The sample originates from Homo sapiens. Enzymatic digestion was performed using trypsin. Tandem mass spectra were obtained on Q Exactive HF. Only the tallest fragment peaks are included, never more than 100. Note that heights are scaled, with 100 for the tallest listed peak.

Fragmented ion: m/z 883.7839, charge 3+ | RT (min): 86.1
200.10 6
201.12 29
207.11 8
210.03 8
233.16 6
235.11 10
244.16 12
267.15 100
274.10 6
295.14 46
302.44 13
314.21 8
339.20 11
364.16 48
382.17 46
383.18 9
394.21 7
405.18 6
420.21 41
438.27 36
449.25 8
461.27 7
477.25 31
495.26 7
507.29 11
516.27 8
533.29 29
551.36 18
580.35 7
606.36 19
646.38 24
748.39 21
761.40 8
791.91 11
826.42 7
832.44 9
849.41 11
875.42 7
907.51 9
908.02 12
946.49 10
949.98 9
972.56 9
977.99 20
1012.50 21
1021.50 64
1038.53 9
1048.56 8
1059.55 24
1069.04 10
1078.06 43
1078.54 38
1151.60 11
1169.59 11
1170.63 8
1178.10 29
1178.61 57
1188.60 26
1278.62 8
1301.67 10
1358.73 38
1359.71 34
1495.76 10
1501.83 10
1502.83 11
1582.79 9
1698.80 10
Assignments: y4 420.21 | y5 +L 533.29 | y5(2+) 267.15 | y6 +I 646.38 | y7 +D 761.40 | y8 +A 832.44 | y9 +N 946.49 | y10 +L 1059.55 | y11 +E 1188.60 | y12 +L 1301.67 | y13 +G 1358.73 | y14 +H 1495.76 | y14(2+) 748.39 | y15 +S 1582.79 | y15(2+) 791.91 | y16(2+) +N[Deamidated] 849.41 | y19(2+) +GSL 977.99 | y20(2+) +S 1021.50 | y21(2+) +L 1078.06 | y23(2+) +SL 1178.10 | b2 +FF 295.14 | b3 +S 382.17 | b4 +L 495.26 | y5-NH3 516.27 | y20-H2O(2+) 1012.50 | y21-H2O(2+) 1069.04 | y23-NH3(2+) 1169.59 | b3-H2O 364.16 | b4-H2O 477.25 | int. SL 201.12 | int. FS-CO 207.11 | int. FS 235.11 | int. GTD 274.10 | int. SLL 314.21 | int. FSLL 461.27 | y23(2+) iso1 1178.61
Likeliest peptide: FFSLLSGSLN[Deamidated]SHGLELNADILGTDK
Reliability: very strong
Alternative assignments: none
Error: -1.3 ppm
Matched intensity: 70%
Cleavages seen: 18 of 24
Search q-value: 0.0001
Protein's organism: Homo sapiens
Measured neutral mass: 2648.330 Da
Residues whose order the peaks leave open: G7-L9, G22-K25